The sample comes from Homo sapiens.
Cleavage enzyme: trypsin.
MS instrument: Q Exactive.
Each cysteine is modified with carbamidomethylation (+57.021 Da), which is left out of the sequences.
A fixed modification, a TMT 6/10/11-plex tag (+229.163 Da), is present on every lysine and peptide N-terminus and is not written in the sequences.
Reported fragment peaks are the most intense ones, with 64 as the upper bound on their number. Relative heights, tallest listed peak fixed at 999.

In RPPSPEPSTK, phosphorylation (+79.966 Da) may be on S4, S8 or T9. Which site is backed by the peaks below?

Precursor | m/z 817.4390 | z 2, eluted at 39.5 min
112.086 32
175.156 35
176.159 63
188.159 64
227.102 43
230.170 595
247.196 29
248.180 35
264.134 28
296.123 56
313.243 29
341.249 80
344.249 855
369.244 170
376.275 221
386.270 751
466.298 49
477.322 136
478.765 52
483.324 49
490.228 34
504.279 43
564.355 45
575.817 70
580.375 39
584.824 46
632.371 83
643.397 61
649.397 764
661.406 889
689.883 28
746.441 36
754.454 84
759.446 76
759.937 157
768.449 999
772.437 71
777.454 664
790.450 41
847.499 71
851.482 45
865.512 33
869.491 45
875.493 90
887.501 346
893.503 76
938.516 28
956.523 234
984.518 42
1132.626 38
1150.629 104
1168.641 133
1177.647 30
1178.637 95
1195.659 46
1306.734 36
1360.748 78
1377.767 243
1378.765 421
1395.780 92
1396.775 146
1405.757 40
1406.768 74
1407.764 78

Fits S4, not S8: y3 at 564.355, y4 at 661.406 and y6 at 887.501. Evidence: y2 at 477.322, y4 at 661.406 and y6 at 887.501. Fits S4. Does not fit T9. RPPS(ph)PEPSTK, with S4 as the site.

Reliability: 99%
Fragment assignments: imm R-NH3 112.086, internal PE 227.102, cleaved tag 230.170, y1 376.275, b1 386.270, b2-NH3 466.298, y2 477.322, y7-H3PO4^2+ 478.765, b2 483.324, y3 564.355, y9-H3PO4^2+ 575.817, b3 580.375, y4-H2O 643.397, b4-H3PO4 649.397, y4 661.406, precursor-H3PO4^2+ 768.449, y5-H2O 772.437, y5 790.450, y6-H2O 869.491, b6-H3PO4 875.493, y6 887.501, y7-H3PO4 956.523, y9-H3PO4 1150.629